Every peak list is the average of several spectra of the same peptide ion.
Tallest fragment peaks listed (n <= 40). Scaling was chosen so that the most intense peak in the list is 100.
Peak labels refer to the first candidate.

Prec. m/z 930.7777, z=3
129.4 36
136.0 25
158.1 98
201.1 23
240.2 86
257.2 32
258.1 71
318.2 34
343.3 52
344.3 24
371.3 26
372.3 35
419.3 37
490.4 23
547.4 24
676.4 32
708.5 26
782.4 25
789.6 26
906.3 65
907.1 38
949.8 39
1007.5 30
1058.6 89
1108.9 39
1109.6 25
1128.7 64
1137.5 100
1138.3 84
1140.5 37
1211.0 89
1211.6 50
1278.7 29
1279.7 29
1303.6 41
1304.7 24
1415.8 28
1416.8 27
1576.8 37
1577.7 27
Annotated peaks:
318.2,y3
419.3,y4
547.4,y5
789.6,y7
1007.5,y9
1278.7,y12
1415.8,y13
708.5,y13++
906.3,y17++
949.8,y18++
1108.9,y21++
1137.5,y22++
1211.0,y23++
201.1,b2
258.1,b3
371.3,b4
240.2,b3-H2O
343.3,a4
490.4,a5
676.4,b7 or y6
1279.7,y12 isotope
1416.8,y13 isotope
Candidate: LSGLFGTGC[+57.0215]SPQGLHGDVSMIEQTGNK (0.99)
Mods: carbamidomethylation on C9; Theoretical neutral mass: 2789.3113 Da; Intensity explained: 54%; Backbone bonds with an ion: 14 of 26

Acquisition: In terms of species, the sample is from Zea mays. Which fragmentation method? HCD. Fragment m/z values are accurate only to about 0.5.